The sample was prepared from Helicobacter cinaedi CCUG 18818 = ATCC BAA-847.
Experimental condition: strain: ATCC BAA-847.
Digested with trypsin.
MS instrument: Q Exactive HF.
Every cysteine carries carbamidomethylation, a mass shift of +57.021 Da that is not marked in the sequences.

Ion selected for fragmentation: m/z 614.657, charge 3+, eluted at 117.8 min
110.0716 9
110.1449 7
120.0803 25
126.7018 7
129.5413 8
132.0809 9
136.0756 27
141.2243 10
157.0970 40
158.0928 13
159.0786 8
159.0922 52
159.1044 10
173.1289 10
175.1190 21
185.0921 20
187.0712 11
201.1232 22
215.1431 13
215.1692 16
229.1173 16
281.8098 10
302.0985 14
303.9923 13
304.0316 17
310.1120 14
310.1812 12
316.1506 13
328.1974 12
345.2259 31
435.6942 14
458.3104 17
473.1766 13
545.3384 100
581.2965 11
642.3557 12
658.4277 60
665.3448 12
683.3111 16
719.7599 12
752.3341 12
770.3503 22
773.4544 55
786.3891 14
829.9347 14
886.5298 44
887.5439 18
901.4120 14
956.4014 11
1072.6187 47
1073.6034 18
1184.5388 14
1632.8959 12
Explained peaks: imm(H) 110.0716; imm(Y) 136.0756; a(2) 157.0970; y(1)-NH3 158.0928; imm(W) 159.0922; internal-IS-CO 173.1289; y(1) 175.1190; b(2) 185.0921; internal-IS 201.1232; internal-LD 229.1173; internal-DIS 316.1506; y(3)-NH3 328.1974; y(3) 345.2259; y(4) 458.3104; internal-YGDH 473.1766; y(5) 545.3384; y(6) 658.4277; b(7)-H2O 752.3341; b(7) 770.3503; y(7) 773.4544; y(9) 1072.6187; b(10) 1184.5388
Peptide: SPYGDHLWLDISILGR
Estimated probability: 99%
Chemical formula: C85H128N22O24
Monoisotopic mass: 1840.9472 Da
Intensity explained: 59%
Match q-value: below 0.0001
Protein: Fumarate reductase flavoprotein subunit (frdA, A0AAI8MPC7)
Residues: 320-335
Species: Helicobacter cinaedi
Order not shown by the fragments: S1-P2, Y3-L7, W8-L9, L14-G15